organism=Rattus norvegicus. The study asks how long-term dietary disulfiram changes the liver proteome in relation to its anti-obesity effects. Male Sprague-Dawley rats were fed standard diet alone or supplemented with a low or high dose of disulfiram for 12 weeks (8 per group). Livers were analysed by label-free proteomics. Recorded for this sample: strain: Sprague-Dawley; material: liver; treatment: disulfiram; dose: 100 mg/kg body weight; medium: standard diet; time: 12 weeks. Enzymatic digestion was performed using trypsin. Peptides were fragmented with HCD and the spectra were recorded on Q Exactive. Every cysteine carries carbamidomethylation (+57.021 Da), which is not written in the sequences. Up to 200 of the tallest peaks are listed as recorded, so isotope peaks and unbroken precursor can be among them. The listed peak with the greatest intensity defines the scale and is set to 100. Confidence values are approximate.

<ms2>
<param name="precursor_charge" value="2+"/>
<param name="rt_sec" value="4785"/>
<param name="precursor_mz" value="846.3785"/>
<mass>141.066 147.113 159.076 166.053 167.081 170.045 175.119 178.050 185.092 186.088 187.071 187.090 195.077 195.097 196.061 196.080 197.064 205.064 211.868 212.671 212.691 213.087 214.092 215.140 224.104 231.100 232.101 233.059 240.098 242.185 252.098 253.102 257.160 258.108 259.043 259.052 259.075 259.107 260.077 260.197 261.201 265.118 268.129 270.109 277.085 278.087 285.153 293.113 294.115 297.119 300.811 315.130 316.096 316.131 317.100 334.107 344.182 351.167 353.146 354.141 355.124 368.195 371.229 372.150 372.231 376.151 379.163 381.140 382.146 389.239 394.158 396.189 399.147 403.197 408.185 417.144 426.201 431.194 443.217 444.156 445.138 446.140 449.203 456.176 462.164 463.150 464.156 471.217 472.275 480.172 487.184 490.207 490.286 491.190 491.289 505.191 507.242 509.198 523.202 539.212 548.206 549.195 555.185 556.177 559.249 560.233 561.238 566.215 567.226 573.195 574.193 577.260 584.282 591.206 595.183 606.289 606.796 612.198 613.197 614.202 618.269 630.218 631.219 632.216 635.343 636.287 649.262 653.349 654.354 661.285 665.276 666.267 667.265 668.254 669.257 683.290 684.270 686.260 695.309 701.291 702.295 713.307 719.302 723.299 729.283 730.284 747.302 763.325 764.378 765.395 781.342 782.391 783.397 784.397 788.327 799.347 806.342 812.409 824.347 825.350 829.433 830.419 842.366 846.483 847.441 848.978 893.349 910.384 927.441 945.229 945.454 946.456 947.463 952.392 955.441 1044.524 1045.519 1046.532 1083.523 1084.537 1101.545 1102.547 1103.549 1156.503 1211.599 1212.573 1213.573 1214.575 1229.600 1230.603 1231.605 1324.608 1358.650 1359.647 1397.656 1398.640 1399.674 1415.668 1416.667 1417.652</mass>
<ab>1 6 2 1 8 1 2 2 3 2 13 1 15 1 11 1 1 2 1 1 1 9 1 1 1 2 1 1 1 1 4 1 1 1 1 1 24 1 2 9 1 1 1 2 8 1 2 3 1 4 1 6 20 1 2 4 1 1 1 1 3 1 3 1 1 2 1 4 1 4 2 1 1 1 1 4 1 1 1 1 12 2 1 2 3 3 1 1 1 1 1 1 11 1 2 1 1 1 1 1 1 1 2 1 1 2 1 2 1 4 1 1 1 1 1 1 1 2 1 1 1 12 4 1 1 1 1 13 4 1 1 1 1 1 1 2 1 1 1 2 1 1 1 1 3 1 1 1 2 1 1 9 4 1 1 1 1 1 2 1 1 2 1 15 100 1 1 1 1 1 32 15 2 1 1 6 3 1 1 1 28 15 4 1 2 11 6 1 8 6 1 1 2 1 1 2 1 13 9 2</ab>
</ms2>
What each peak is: 147.113 [y_1]; 159.076 [GE-28 internal]; 186.088 [QG internal]; 187.071 [GE internal]; 205.064 [M[+15.9949]G internal]; 213.087 [b_2-64]; 214.092 [b_2-64 iso1]; 240.098 [EQ-18 internal]; 242.185 [y_2-18]; 258.108 [EQ internal]; 259.075 [b_2-18]; 260.077 [b_2-18 iso1]; 260.197 [y_2]; 261.201 [y_2 iso1]; 265.118 [YT internal]; 270.109 [b_3-64]; 277.085 [b_2]; 278.087 [b_2 iso1]; 285.153 [QGV internal]; 293.113 [YE internal]; 294.115 [YE internal iso1]; 297.119 [GEQ-18 internal]; 315.130 [GEQ internal]; 316.096 [b_3-18]; 316.131 [GEQ internal iso1]; 317.100 [b_3-18 iso1]; 334.107 [b_3]; 344.182 [TEL internal]; 371.229 [y_3-18]; 372.150 [GEQG internal]; 372.231 [y_3-18 iso1]; 376.151 [EYT-18 internal]; 389.239 [y_3]; 394.158 [EYT internal]; 445.138 [b_4-18]; 446.140 [b_4-18 iso1]; 449.203 [GVYE internal]; 456.176 [YEY internal]; 462.164 [M[+15.9949]GEQ internal]; 463.150 [b_4]; 464.156 [b_4 iso1]; 472.275 [y_4-18]; 490.286 [y_4]; 491.289 [y_4 iso1]; 507.242 [YTEL internal]; 523.202 [EYTE internal]; 573.195 [b_5-18]; 574.193 [b_5-18 iso1]; 591.206 [b_5]; 606.796 [y_10-17^2]; 630.218 [b_6-18]; 631.219 [b_6-18 iso1]; 635.343 [y_5-18]; 653.349 [y_5]; 654.354 [y_5 iso1]; 719.302 [a_7]; 729.283 [b_7-18]; 730.284 [b_7-18 iso1]; 747.302 [b_7]; 764.378 [y_6-18]; 782.391 [y_6]; 783.397 [y_6 iso1]; 784.397 [y_6 iso2]; 927.441 [y_7-18]; 945.454 [y_7]; 946.456 [y_7 iso1]; 947.463 [y_7 iso2]; 1044.524 [y_8]; 1045.519 [y_8 iso1]; 1046.532 [y_8 iso2]; 1101.545 [y_9]; 1102.547 [y_9 iso1]; 1103.549 [y_9 iso2]; 1211.599 [y_10-18]; 1212.573 [y_10-17]; 1213.573 [y_10-17 iso1]; 1214.575 [y_10-17 iso2]; 1229.600 [y_10]; 1230.603 [y_10 iso1]; 1231.605 [y_10 iso2]; 1358.650 [y_11]; 1359.647 [y_11 iso1]; 1397.656 [y_12-18]; 1398.640 [y_12-17]; 1415.668 [y_12]; 1416.667 [y_12 iso1]
Top candidate: EM[+15.9949]GEQGVYEYTELK
Match confidence: secure
Mods: oxidation on M2
Calculated monoisotopic mass: 1690.7396 Da
Error: +1.7 ppm
Matched intensity: 61%
Backbone bonds with an ion: 12 of 13
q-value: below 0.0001